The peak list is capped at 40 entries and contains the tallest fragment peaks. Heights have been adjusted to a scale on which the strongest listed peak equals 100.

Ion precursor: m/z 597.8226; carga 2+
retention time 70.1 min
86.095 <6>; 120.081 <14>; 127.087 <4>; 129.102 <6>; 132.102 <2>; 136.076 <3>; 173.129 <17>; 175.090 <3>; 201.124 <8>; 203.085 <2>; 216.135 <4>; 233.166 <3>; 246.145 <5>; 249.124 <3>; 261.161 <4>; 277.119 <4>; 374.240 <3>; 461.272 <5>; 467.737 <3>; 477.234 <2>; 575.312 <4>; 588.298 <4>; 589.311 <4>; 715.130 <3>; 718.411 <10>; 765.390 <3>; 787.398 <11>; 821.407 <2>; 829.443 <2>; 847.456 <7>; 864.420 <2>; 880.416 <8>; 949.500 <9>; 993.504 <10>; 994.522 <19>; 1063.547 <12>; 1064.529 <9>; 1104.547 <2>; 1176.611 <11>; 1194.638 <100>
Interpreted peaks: 132.102 is y1 +L | 246.145 is y2 +N | 374.240 is y3 +K | 461.272 is y4 +S | 718.411 is y7 +GSL | 847.456 is y8 +E | 994.522 is y9 +F | 201.124 is b2 +SL | 477.234 is b4 +FE | 821.407 is b8 | 949.500 is b9 +K | 1063.547 is b10 +N | 829.443 is y8-H2O | 173.129 is a2 | 589.311 is p-NH3++ | 1194.638 is p | 86.095 is Imm-L/I | 120.081 is Imm-F
Candidate: SLFEGSLSKNL
Match probability: 99%
Calculated mass: 1193.6292 Da
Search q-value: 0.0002
Source protein: G2/M phase-specific E3 ubiquitin-protein ligase (G2E3, Q7L622)
Order not shown by the fragments: S1-L2, G5-L7

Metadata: The sample is from Homo sapiens. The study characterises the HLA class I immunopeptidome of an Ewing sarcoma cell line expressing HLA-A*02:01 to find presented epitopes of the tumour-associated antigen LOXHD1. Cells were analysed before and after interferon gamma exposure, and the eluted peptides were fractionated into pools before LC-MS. Conditions of this sample: run type: fraction series; strain: SK-N-MC expressing HLA-A*02:01; material: cells; health: Ewing sarcoma; treatment: untreated; extract: HLA class I peptides (bb7.2 immunoprecipitation); fraction: 4. The peptides were measured without protease digestion. Data acquired on Orbitrap Fusion.